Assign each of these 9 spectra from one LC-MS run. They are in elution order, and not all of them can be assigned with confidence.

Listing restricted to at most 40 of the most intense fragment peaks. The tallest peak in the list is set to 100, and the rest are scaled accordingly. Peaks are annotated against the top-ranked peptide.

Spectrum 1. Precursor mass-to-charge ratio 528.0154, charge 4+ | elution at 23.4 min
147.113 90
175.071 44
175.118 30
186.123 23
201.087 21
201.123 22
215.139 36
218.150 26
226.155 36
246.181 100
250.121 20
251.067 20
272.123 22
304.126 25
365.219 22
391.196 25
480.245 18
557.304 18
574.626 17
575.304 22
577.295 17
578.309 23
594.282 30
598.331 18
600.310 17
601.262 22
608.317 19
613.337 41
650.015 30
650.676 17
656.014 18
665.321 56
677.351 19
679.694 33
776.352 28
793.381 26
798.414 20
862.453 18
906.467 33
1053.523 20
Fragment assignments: 147.113 (y(1)), 246.181 (y(2)), 574.626 (y(14)^3+), 613.337 (b(6)), 175.071 (a(2))
Rank 1: DSGKPKVELEDQFM[+15.9949]KDVK
Est. probability: 60%
Observed mass: 2108.032 Da

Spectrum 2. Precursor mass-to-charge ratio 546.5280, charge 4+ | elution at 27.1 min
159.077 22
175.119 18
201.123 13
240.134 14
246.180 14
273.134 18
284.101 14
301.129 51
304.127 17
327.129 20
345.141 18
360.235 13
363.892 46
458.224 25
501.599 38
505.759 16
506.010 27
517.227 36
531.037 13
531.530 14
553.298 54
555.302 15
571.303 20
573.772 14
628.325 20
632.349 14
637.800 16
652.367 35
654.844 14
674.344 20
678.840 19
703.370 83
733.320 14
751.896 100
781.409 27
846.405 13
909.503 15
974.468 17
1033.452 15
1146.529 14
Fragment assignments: 246.180 (y(2)), 553.298 (y(5)), 652.367 (y(6)), 781.409 (y(7)), 909.503 (y(8)), 628.325 (y(16)^3+), 505.759 (y(17)^4+), 301.129 (b(2)), 1033.452 (b(8)), 517.227 (b(8)^2+), 1146.529 (b(9)), 573.772 (b(9)^2+), 637.800 (b(10)^2+), 273.134 (a(2)), 506.010 (y(17)^4+ 13C)
Rank 1: YHEGRFNEIQKEVSGYVK
Est. probability: 90%
PTMs: none; Explained intensity: 38%; Observed mass: 2182.083 Da; Order not fixed by the main ion series: E3-E8, S14-Y16, V17-K18

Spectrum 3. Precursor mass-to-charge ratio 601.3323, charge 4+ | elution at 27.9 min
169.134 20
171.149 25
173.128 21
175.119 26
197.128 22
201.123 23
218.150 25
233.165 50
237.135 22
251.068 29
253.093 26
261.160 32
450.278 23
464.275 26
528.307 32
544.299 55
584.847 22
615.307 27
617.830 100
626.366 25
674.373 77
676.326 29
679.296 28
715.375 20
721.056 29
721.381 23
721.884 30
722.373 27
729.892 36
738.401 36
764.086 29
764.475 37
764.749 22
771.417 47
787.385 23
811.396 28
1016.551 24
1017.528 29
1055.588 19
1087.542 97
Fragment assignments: 218.150 (y(2)), 1016.551 (y(9)), 544.299 (y(10)^2+), 617.830 (y(11)^2+), 674.373 (y(12)^2+), 738.401 (y(13)^2+), 721.056 (y(19)^3+), 764.475 (b(7)), 464.275 (b(8)^2+), 528.307 (b(9)^2+), 584.847 (b(10)^2+), 201.123 (y(2)-NH3), 729.892 (y(13)-NH3^2+), 233.165 (int(LF-CO)), 261.160 (int(LF))
Rank 1: IKRPPTAYQLFASANREQLAK
Est. probability: 90%
PTMs: none; Explained intensity: 46%; Observed mass: 2401.300 Da; Order not fixed by the main ion series: I1-K2, R3-A7, S13-L19, A20-K21

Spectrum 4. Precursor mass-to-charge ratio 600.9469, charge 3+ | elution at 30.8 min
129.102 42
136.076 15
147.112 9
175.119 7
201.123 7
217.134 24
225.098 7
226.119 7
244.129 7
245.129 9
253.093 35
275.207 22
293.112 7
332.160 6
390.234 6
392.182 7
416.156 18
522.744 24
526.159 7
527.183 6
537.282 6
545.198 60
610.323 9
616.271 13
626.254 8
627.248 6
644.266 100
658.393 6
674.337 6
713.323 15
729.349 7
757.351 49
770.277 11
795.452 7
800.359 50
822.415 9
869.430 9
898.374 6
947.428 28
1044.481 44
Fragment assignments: 147.112 (y(1)), 275.207 (y(2)), 390.234 (y(3)), 610.323 (y(5)), 713.323 (y(6)), 800.359 (y(7)), 947.428 (y(8)), 1044.481 (y(9)), 522.744 (y(9)^2+), 253.093 (b(2)), 416.156 (b(3)), 545.198 (b(4)), 644.266 (b(5)), 757.351 (b(6)), 129.102 (y(1)-H2O), 527.183 (b(4)-H2O), 626.254 (b(5)-H2O), 225.098 (a(2)), 616.271 (a(5)), 217.134 (int(PF-CO)), 244.129 (int(DK)), 245.129 (int(PF)), 293.112 (int(YE)), 332.160 (int(PFS)), 392.182 (int(YEV)), 136.076 (immonium Y)
Rank 1: DHYEVIPFSCGYDKK
Est. probability: 90%
Observed mass: 1799.819 Da

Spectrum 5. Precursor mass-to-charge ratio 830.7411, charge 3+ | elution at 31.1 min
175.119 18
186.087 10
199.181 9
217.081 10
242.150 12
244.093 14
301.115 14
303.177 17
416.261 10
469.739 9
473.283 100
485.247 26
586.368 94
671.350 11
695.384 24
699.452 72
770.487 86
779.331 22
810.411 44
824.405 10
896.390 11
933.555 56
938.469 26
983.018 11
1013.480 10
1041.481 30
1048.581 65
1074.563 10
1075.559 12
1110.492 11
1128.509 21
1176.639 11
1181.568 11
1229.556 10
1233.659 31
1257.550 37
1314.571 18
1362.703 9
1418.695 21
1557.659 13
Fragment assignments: 175.119 (y(1)), 303.177 (y(2)), 416.261 (y(3)), 473.283 (y(4)), 586.368 (y(5)), 699.452 (y(6)), 770.487 (y(7)), 933.555 (y(8)), 1048.581 (y(9)), 1176.639 (y(10)), 1233.659 (y(11)), 1362.703 (y(12)), 1181.568 (y(21)^2+), 485.247 (b(5)), 695.384 (b(7)), 810.411 (b(8)), 938.469 (b(9)), 469.739 (b(9)^2+), 1041.481 (b(10)), 1128.509 (b(11)), 1257.550 (b(12)), 1314.571 (b(13)), 1557.659 (b(15)), 779.331 (b(15)^2+), 896.390 (b(17)^2+), 1110.492 (b(11)-H2O), 1013.480 (a(10)), 1229.556 (a(12)), 186.087 (int(GQ)), 217.081 (int(SE)), 242.150 (int(IQ)), 244.093 (int(DQ)), 301.115 (int(GQD))
Rank 1: AGAERPIDQCSEGQDYAIIGIQR
Est. probability: 90%
Observed mass: 2489.201 Da

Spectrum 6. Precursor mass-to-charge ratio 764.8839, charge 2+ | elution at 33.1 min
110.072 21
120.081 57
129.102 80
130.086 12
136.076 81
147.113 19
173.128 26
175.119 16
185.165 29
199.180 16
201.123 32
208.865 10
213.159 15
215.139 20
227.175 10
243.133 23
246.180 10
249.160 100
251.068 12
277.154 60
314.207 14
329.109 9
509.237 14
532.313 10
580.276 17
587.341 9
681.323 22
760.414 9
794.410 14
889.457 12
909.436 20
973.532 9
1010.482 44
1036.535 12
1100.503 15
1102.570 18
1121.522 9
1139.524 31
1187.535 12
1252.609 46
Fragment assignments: 147.113 (y(1)), 509.237 (y(5)), 580.276 (y(6)), 681.323 (y(7)), 794.410 (y(8)), 909.436 (y(9)), 1010.482 (y(10)), 1139.524 (y(11)), 1252.609 (y(12)), 277.154 (b(2)), 129.102 (y(1)-H2O), 130.086 (y(1)-NH3), 1121.522 (y(11)-H2O), 249.160 (a(2)), 199.180 (int(IL-CO)), 215.139 (int(LT)), 227.175 (int(IL)), 243.133 (int(LE)), 136.076 (immonium Y)
Rank 1: YILETDLTACGTTK
Est. probability: 90%
Observed mass: 1527.753 Da

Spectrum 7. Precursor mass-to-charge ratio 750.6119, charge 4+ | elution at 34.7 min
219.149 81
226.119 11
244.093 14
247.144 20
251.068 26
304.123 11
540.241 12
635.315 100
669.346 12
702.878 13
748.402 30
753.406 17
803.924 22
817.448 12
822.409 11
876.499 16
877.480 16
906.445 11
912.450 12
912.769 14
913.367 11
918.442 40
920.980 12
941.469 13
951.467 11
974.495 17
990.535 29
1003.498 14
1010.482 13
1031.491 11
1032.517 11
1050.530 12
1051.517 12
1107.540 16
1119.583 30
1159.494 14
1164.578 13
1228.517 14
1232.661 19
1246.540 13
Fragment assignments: 635.315 (y(5)), 748.402 (y(6)), 876.499 (y(7)), 990.535 (y(8)), 1119.583 (y(9)), 1232.661 (y(10)), 702.878 (y(12)^2+), 753.406 (y(13)^2+), 803.924 (y(14)^2+), 920.980 (y(16)^2+), 1107.540 (y(19)^2+), 918.442 (y(24)^3+), 951.467 (y(25)^3+), 247.144 (b(2)), 1159.494 (b(10)), 1246.540 (b(11)), 912.450 (y(16)-NH3^2+), 1228.517 (b(11)-H2O), 219.149 (a(2)), 244.093 (int(EN))
Rank 1: FVSSDHLDEESFTTTALENKLPAYER
Est. probability: 99%
PTMs: none; Explained intensity: 66%; Observed mass: 2998.418 Da; Order not fixed by the main ion series: S3-L7, D8-E10, T15-A16, P22-R26

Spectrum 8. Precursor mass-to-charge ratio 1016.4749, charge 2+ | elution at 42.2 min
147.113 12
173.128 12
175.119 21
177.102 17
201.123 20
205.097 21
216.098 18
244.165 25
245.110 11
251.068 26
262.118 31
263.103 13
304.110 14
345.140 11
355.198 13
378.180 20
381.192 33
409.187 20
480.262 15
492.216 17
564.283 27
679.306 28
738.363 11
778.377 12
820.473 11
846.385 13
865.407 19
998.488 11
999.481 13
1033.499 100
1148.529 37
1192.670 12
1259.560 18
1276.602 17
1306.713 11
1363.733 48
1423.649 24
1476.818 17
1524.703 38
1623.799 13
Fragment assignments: 147.113 (y(1)), 378.180 (y(3)), 564.283 (y(5)), 679.306 (y(6)), 778.377 (y(7)), 865.407 (y(8)), 1033.499 (y(10)), 1148.529 (y(11)), 1423.649 (y(13)), 1524.703 (y(14)), 205.097 (b(2)), 262.118 (b(3)), 409.187 (b(4)), 1259.560 (y(12)-NH3), 738.363 (b(7)-H2O), 177.102 (a(2)), 381.192 (a(4)), 173.128 (int(VT-CO)), 201.123 (int(VT)), 355.198 (int(PASV))
Rank 1: GFGFVTFQDPASVDSVCQK
Est. probability: 90%
Observed mass: 2030.935 Da

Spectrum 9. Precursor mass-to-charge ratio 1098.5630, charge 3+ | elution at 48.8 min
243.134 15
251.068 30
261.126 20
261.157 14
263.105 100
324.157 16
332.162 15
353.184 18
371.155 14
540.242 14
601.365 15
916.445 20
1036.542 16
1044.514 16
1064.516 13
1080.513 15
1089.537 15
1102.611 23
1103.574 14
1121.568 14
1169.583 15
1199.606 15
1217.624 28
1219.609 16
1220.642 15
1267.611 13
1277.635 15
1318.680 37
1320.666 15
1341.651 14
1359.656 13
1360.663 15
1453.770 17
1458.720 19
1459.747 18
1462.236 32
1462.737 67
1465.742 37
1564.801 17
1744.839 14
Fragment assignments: 261.157 (y(2)), 601.365 (y(5)), 1102.611 (y(10)), 1217.624 (y(11)), 1318.680 (y(12)), 1465.742 (y(13)), 1564.801 (y(14)), 1103.574 (y(20)^2+), 1320.666 (y(24)^2+), 1462.236 (y(27)^2+), 243.134 (b(2)), 1199.606 (y(11)-H2O), 353.184 (b(3)-H2O), 371.155 (int(PGES)), 1462.737 (y(27)^2+ 13C)
Rank 1: EIQPGESPYSVVKDSLVFTDSSLDVNILNK
Est. probability: 90%
PTMs: none; Explained intensity: 42%; Observed mass: 3292.667 Da; Order not fixed by the main ion series: E1-I2, P4-E6, S7-S10, V11-L16, S21-V25, N26-L28, N29-K30

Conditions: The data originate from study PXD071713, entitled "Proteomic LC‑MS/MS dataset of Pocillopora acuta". The biological source of the sample is Pocillopora acuta. Pools of 10 larvae extracted with TFA and neutralised with Tris, reduced (TCEP), alkylated (chloroacetamide), trypsin-digested and C18-desalted. NanoLC on CSH C18 with a 45 min gradient, Q Exactive HF, positive ESI, Top20 DDA. Enzyme: trypsin. The measurements used Q Exactive HF as the mass spectrometer and HCD for fragmentation.